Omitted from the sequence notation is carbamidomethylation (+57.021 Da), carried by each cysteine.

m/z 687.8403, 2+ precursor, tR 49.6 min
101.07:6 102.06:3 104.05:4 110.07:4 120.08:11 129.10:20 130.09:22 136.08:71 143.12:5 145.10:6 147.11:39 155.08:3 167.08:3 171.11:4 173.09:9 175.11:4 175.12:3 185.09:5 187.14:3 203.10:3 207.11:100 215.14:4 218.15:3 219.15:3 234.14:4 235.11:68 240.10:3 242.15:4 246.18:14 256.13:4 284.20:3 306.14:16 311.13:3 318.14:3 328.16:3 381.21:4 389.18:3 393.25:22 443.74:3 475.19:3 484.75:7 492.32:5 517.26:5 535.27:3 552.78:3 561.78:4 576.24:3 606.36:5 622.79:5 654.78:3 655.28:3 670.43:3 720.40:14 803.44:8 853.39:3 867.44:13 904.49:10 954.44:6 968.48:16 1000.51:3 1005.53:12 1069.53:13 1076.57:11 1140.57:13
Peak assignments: 147.11: y1; 246.18: y2; 393.25: y3; 492.32: y4; 606.36: y5; 720.40: y6; 867.44: y7; 968.48: y8; 484.75: y8^2; 1069.53: y9; 535.27: y9^2; 1140.57: y10; 235.11: b2; 306.14: b3; 129.10: y1-18; 130.09: y1-17; 803.44: y7-64; 904.49: y8-64; 1005.53: y9-64; 1076.57: y10-64; 561.78: y10-18^2; 389.18: b4-18; 207.11: a2; 145.10: int. AT-28; 155.08: int. AT-18; 173.09: int. AT; 175.11: int. TT-28; 185.09: int. TT-18; 203.10: int. TT; 328.16: int. NNV; 475.19: int. M[Oxidation]NNV; 104.05: Imm-M; 120.08: Imm-F; 136.08: Imm-Y
Putative peptide: AYATTM[Oxidation]NNVFVK
Confidence in the match: very strong
Chemical formula: C61H95N15O19S | Calculated monoisotopic mass: 1373.6649 Da | Precursor mass error: +0.8 ppm | Share of listed intensity explained: 84% | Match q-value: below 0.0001 | Precursor neutral mass: 1373.666 Da | Order taken from the database: A1-Y2

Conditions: Sample species: Sparus aurata. Conditions of this sample: material: skin mucus; treatment: hypoxia. Cleaved with trypsin. The spectra were recorded on Q Exactive.